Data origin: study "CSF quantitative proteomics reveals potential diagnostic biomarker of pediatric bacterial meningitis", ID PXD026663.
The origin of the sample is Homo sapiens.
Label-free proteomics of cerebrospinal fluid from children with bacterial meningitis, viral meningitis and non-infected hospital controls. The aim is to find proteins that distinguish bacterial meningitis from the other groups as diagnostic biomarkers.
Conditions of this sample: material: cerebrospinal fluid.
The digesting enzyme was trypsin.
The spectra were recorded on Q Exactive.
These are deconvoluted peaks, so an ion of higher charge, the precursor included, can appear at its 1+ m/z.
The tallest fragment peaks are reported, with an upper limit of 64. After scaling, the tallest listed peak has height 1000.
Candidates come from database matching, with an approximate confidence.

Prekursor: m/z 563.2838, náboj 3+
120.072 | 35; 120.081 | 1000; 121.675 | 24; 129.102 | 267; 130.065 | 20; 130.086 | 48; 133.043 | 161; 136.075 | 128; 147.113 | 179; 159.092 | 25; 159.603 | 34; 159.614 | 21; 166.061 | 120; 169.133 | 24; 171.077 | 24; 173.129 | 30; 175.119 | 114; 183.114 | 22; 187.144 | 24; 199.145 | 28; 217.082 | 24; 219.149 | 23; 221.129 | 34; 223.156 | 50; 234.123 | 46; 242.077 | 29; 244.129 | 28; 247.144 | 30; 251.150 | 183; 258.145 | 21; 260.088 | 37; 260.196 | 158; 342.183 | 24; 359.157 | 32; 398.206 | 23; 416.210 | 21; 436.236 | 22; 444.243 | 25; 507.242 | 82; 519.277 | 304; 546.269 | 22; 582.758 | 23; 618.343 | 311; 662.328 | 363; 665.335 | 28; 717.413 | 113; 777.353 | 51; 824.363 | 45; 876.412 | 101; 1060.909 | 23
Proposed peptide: DKATFTC[+57.0215]FVVGSDLK (very strong, 99%)
Calculated monoisotopic mass: 1686.8287 Da | Mass error: +0.5 ppm | Intensity explained: 62% | Order taken from the database: D1-K2, A3-T4, F5-C7, G11-D13
Interpreted peaks:
120.081 → imm. F
129.102 → y1-H2O
130.086 → y1-NH3
133.043 → imm. C(cam)
147.113 → y1
199.145 → int(VV)
219.149 → int(FV-CO)
242.077 → int(GSD-H2O)
244.129 → b2
247.144 → int(FV)
260.088 → int(GSD)
260.196 → y2
359.157 → int(VGSD)
398.206 → b4-H2O
416.210 → b4
444.243 → y4-H2O
519.277 → y5
618.343 → y6
717.413 → y7
824.363 → b7